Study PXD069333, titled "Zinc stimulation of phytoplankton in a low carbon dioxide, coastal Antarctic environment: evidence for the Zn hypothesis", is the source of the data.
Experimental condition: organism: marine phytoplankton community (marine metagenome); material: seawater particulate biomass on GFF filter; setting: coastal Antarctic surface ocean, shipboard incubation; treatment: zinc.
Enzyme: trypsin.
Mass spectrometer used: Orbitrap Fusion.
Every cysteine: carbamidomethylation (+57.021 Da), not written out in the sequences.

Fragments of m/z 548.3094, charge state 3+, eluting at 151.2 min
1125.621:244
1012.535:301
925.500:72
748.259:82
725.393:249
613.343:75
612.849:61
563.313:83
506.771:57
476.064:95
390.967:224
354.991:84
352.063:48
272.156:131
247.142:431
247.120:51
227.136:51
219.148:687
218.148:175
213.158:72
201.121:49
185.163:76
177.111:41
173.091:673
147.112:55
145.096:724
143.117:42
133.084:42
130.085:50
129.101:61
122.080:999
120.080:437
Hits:
1) TAVFVLSSLHQLEAK: 99%
Molecular formula: C75H123N19O22
Mass error: -1.6 ppm
Intensity explained: 72%
Cleavages seen: 9 of 14
Measured neutral mass: 1641.906 Da
Order taken from the database: T1-A2, S8-L9, H10-E13
Peak identities:
120.080 imm F
129.101 y1-H2O
130.085 y1-NH3
145.096 a2
147.112 y1
173.091 b2
185.163 int VL-CO
201.121 y2-NH3
213.158 int VL
218.148 y2
219.148 int VF-CO
247.142 int VF
272.156 b3
506.771 y9^2
563.313 y10^2
612.849 y11^2
725.393 y6
925.500 y8
1012.535 y9
1125.621 y10